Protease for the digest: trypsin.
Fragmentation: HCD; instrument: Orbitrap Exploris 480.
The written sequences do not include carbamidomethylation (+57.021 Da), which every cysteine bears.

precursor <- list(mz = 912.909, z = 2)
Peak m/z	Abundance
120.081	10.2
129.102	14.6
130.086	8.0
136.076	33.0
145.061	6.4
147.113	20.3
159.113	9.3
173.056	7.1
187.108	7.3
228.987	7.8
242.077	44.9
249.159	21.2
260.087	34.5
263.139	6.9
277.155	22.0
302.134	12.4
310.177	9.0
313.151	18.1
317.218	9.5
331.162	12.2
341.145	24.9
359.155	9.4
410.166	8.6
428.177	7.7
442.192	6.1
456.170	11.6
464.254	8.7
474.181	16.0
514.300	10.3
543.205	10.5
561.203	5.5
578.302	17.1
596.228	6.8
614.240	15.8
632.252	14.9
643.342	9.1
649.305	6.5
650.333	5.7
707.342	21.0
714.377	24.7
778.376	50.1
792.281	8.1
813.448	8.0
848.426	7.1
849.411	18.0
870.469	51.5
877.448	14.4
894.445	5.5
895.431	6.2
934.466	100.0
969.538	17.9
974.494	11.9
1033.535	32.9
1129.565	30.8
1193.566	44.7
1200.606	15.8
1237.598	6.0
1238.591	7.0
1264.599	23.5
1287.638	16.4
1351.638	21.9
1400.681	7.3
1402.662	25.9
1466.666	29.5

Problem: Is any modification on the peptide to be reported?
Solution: Yes. Modification entry: deamidation on N1 and oxidation on M15.

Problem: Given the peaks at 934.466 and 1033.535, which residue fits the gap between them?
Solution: Subtraction gives 99.069, which matches the residue mass of valine (V) (99.068).

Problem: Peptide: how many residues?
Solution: Residue count: 18.

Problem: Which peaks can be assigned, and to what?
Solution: {"y1": 147.11, "y3": 317.22, "y4": 464.25, "y5": 578.30, "y6": 707.34, "y7": 778.38, "y8": 877.45, "y9": 934.47, "y10": 1033.54, "y11": 1193.57, "y12": 1264.60, "y13": 1351.64, "y14": 1466.67, "b2": 173.06, "b3": 260.09, "b4": 359.16, "b5": 474.18, "b7": 632.25, "b8": 792.28, "y1-H2O": 129.10, "y1-NH3": 130.09, "y5-CH4SO": 514.30, "y6-CH4SO": 643.34, "y7-CH4SO": 714.38, "y8-CH4SO": 813.45, "y9-CH4SO": 870.47, "y10-CH4SO": 969.54, "y11-CH4SO": 1129.57, "y12-CH4SO": 1200.61, "y13-CH4SO": 1287.64, "y14-CH4SO": 1402.66, "b3-H2O": 242.08, "b4-H2O": 341.15, "b5-H2O": 456.17, "b6-H2O": 543.21, "b7-H2O": 614.24, "a2": 145.06, "a4": 331.16, "internal-SV-CO": 159.11, "internal-SV": 187.11, "internal-SVD": 302.13}

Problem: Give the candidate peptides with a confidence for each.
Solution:
- N(deam)GSVDSACVGVAENM(ox)GIK, probability 99%

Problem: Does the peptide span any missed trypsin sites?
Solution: None were missed.

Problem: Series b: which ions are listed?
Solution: b2, b3, b4, b5, b7 and b8.

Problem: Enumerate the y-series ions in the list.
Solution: y1, y3, y4, y5, y6, y7, y8, y9, y10, y11, y12, y13 and y14.

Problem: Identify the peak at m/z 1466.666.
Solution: The ion y14 accounts for m/z 1466.666: the last 14 residues (DSACVGVAENMGIK), charge 1+.